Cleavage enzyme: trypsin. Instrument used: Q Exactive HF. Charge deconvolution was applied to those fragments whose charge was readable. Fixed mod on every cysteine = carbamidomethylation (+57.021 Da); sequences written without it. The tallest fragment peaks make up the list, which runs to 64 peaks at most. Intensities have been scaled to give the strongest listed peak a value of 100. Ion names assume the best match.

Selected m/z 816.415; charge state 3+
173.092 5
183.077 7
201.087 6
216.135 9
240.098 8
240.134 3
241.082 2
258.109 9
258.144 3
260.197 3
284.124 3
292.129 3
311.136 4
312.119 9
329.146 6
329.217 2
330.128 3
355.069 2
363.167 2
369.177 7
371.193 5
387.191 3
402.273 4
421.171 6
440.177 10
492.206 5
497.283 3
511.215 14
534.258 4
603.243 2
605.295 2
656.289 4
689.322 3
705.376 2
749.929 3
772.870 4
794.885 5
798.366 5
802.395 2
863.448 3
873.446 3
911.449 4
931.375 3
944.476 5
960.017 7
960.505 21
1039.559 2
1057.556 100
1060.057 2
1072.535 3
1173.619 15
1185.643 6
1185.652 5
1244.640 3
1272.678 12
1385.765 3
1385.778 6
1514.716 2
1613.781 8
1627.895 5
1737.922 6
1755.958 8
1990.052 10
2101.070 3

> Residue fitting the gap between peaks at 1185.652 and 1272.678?
The gap equals 87.026 and corresponds to serine (S), which has a residue mass of 87.032.

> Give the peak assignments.
y2 +IK 260.20 | y4 +AA 402.27 | y7 +TSD 705.38 | y9 +SA 863.45 | y10 +P 960.51 | y11 +P 1057.56 | y12 +K 1185.65 | y13 +S 1272.68 | y14 +L 1385.77 | y15++ +I 749.93 | y16 +E 1627.90 | y17 +Q 1755.96 | y18++ +Y 960.02 | y19 +A 1990.05 | b2 +EA 201.09 | b3 +E 330.13 | y20-NH3 2101.07 | b2-H2O 183.08 | b3-H2O 312.12 | b4-H2O 440.18 | b5-H2O 511.22 | b8-H2O 931.38 | a2 173.09 | SK internal 216.14 | EQ-H2O internal 240.10 | EQ internal 258.11 | YQ internal 292.13 | AEQ-H2O internal 311.14 | AEQ internal 329.15 | LSK internal 329.22 | QAY internal 363.17 | QEI internal 371.19 | YQE internal 421.17 | EQAY internal 492.21 | YQEI internal 534.26

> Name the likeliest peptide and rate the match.
EAEQAYQEILSKPPSATSDAAIK
Probability: 99%

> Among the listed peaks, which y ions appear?
y2, y4, y7, y9, y10, y11, y12, y13, y14, y15, y16, y17, y18 and y19.